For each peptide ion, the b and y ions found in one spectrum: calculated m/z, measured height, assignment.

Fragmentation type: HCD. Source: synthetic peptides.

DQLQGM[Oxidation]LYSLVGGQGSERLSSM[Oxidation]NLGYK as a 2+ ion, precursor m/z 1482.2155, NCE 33
147.1128 23 y1
310.1761 39 y2
367.1976 100 y3
480.2816 67 y4
594.3246 42 y5
802.3763 10 b7
828.3920 26 y7
1052.4717 11 b9
1165.5558 10 b10

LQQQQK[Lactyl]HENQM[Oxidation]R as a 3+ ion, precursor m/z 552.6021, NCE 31
175.1190 36 y1
242.1499 100 b2
282.6316 2 y4++
322.1544 10 y2
347.1529 2 y5++
370.2085 6 b3
415.6823 43 y6++
450.2129 7 y3
498.2671 6 b4
515.7404 36 y7++
564.2559 17 y4
579.7697 8 y8++
603.7968 19 b9++
626.3256 3 b5
643.7990 21 y9++
667.8260 82 b10++
693.2985 31 y5
707.8282 61 y10++
771.8575 20 y11++
830.3574 50 y6
1030.4735 9 y7
1158.5320 5 y8

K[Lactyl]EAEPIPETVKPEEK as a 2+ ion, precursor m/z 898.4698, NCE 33
147.1128 19 y1
330.1660 66 b2
401.2031 100 b3
502.2508 67 y4
530.2457 42 b4
630.3457 19 y5
1056.5571 91 y9
1169.6412 18 y10
1266.6940 78 y11
1466.7737 18 y13

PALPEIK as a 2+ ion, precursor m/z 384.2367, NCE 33
147.1128 100 y1
169.0972 74 b2
260.1969 47 y2
282.1812 21 b3
379.2340 3 b4
389.2395 4 y3
486.2922 57 y4
508.2766 5 b5
599.3763 5 y5
670.4134 14 y6

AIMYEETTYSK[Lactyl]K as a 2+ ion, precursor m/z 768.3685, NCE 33
147.1128 39 y1
185.1284 100 b2
316.1689 21 b3
347.2289 32 y2
434.2609 58 y3
597.3243 37 y4
698.3719 25 y5
799.4196 48 y6
928.4622 56 y7
1057.5048 83 y8
1220.5681 94 y9
1351.6086 52 y10

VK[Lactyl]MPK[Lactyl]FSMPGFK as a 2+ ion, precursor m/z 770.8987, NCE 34
147.1128 14 y1
294.1812 6 y2
300.1918 100 b2
351.2027 4 y3
431.2323 15 b3
448.2554 70 y4
555.7863 31 y9++
579.2960 8 y5
621.3065 8 y10++
666.3279 12 y6
813.3964 19 y7
1013.5125 11 y8
1093.5420 9 b8
1110.5652 74 y9
1241.6057 32 y10

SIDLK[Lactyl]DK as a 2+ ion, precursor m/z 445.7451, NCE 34
147.1128 15 y1
201.1234 31 b2
262.1397 28 y2
316.1503 28 b3
429.2344 23 b4
462.2558 50 y3
575.3399 24 y4
690.3668 100 y5
803.4509 1 y6

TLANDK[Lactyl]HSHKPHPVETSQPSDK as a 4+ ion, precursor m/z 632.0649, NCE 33
147.1128 6 y1
215.1390 21 b2
262.1397 4 y2
446.2245 13 y4
544.2669 15 y10++
604.2992 7 y16+++
612.7964 11 y11++
671.0046 6 y17+++
719.8629 6 b12++
747.3612 13 y19+++
771.0402 100 y20+++
808.7349 9 y21+++
891.4054 8 y8
905.9452 6 y16++
990.4738 8 y9
1087.5266 18 y10
1321.6383 6 y12

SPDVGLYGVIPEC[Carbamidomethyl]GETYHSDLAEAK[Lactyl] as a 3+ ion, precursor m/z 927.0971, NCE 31
110.0706 24 y1++
185.0921 26 b2
300.1190 100 b3
302.1711 8 y5++
399.1874 57 b4
403.2005 7 y7++
456.2089 14 b5
471.7300 14 y8++
569.2930 50 b6
603.7855 11 y10++
668.3068 2 y11++
718.3618 45 y6
732.3563 7 b7
776.8328 2 y13++
789.3777 10 b8
805.3938 13 y7
888.4462 17 b9
942.4527 37 y8
1105.5160 7 y9
1105.9991 7 y19++
1181.0388 10 b22++
1191.0519 24 y21++
1206.5637 18 y10
1227.6256 3 b12
1281.0786 4 b24++
1298.0996 3 y23++
1335.6063 2 y11
1392.6278 5 y12

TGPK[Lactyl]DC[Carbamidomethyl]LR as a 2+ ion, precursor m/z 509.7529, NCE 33
159.0764 9 b2
175.1190 12 y1
256.1292 1 b3
286.1397 1 b5++
288.2030 3 y2
456.2453 2 b4
459.2291 100 y7++
571.2722 1 b5
917.4509 31 y7